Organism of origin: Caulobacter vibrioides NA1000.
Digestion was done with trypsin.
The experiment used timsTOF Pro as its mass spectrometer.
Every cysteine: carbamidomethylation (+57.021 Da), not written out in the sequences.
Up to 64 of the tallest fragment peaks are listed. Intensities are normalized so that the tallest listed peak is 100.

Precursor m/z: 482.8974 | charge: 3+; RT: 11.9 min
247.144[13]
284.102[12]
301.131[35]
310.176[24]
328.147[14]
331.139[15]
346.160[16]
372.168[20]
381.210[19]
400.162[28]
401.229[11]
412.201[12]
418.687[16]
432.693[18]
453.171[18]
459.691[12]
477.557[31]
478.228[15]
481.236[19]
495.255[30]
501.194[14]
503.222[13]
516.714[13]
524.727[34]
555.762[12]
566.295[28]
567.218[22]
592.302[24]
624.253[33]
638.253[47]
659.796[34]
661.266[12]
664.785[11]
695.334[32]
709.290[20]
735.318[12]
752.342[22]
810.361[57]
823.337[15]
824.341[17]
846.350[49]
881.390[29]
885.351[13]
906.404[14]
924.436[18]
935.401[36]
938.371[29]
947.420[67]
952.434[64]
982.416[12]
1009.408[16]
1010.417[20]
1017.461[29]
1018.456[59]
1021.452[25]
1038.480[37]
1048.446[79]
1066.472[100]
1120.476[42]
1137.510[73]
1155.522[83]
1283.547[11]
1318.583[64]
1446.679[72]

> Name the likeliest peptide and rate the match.
KYHAHDEANAYK
Confidence: secure, 99%

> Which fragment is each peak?
| m/z | ion |
|---|---|
| 310.176 | y2+ |
| 381.210 | y3+ |
| 495.255 | y4+ |
| 566.295 | y5+ |
| 695.334 | y6+ |
| 810.361 | y7+ |
| 947.420 | y8+ |
| 1018.456 | y9+ |
| 1155.522 | y10+ |
| 1318.583 | y11+ |
| 659.796 | y11++ |
| 752.342 | b6+ |
| 881.390 | b7+ |
| 952.434 | b8+ |
| 1066.472 | b9+ |
| 1137.510 | b10+ |
| 478.228 | y4-NH3+ |
| 412.201 | b3-NH3+ |
| 735.318 | b6-NH3+ |
| 935.401 | b8-NH3+ |
| 1048.446 | b9-H2O+ |
| 524.727 | b9-H2O++ |
| 1120.476 | b10-NH3+ |
| 1283.547 | b11-NH3+ |
| 401.229 | a3+ |
| 924.436 | a8+ |
| 1038.480 | a9+ |
| 1446.679 | parent+ |
| 301.131 | YH internal |
| 346.160 | HAH internal |
| 372.168 | YHA internal |
| 453.171 | AHDE internal |